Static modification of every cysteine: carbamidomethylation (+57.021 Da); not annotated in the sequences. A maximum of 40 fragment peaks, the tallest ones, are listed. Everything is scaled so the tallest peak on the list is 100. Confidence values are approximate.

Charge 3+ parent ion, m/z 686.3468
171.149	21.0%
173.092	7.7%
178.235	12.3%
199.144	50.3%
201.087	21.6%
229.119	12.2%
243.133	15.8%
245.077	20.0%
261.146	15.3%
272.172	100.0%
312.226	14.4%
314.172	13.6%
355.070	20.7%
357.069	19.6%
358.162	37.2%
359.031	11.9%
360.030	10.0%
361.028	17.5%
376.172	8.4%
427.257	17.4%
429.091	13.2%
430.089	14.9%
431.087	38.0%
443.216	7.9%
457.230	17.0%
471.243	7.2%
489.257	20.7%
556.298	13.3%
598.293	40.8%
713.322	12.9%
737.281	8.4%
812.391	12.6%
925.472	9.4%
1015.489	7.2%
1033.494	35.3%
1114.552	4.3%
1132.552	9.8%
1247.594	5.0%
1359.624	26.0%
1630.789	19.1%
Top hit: EALLGEAQAGAVIVDPNDPR plus a sodium ion in place of a proton (+21.982 Da), site not determined
Posterior probability: 0.40
Alternative assignments: none in contention
Precursor neutral mass: 2056.019 Da
Marked peaks: 272.17 y2, 598.29 y5, 713.32 y6, 812.39 y7, 925.47 y8, 1630.79 y16, 201.09 b2, 314.17 b3, 427.26 b4, 1033.49 b11, 1132.55 b12, 1015.49 b11-H2O, 1114.55 b12-H2O, 173.09 a2, 312.23 int(VIV)

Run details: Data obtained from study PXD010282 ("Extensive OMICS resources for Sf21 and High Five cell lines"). Organisms in this study: Spodoptera frugiperda and Trichoplusia ni. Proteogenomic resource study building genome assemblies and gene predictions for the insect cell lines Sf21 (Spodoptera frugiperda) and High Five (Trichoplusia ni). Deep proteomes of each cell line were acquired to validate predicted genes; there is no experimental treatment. Recorded for this sample: strain: High Five; material: cells; extract: tryptic peptides, high pH reversed-phase prefractionated; method: MaxQuant Andromeda peak list, HCD FTMS. The proteins underwent trypsin digestion. Fragment peaks have been charge-reduced to 1+ wherever their charge could be determined.